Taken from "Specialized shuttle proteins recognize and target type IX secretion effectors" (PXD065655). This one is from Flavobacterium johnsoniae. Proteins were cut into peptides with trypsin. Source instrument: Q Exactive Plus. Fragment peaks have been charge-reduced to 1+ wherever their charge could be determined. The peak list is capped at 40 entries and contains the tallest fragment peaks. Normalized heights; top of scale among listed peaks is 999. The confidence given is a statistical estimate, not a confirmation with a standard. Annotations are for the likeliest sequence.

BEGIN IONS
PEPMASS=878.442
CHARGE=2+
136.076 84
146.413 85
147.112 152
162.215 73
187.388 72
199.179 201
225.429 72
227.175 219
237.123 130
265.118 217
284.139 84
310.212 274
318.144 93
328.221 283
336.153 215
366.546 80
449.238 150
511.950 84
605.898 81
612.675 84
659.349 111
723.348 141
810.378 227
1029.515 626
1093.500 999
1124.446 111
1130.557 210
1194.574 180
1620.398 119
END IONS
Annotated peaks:
imm Y 136.076
y1 147.112
a2 199.179
b2 227.175
internal TY-CO 237.123
internal TY 265.118
internal PW 284.139
b3-H2O 310.212
internal TYA-H2O 318.144
b3 328.221
internal TYA 336.153
internal LTYA 449.238
y6-CH4SO 659.349
y6 723.348
y7 810.378
y9-CH4SO 1029.515
y9 1093.500
y10-CH4SO 1130.557
Best match: LLTYATPWSPNAFM[Oxidation]K
Confidence in the match: high, 99%
Elemental formula: C83H122N18O22S
Monoisotopic mass: 1754.8702 Da
Share of listed intensity explained: 81%
Bond coverage: 6 of 14
Taxon: Flavobacterium johnsoniae
Observed mass: 1754.869 Da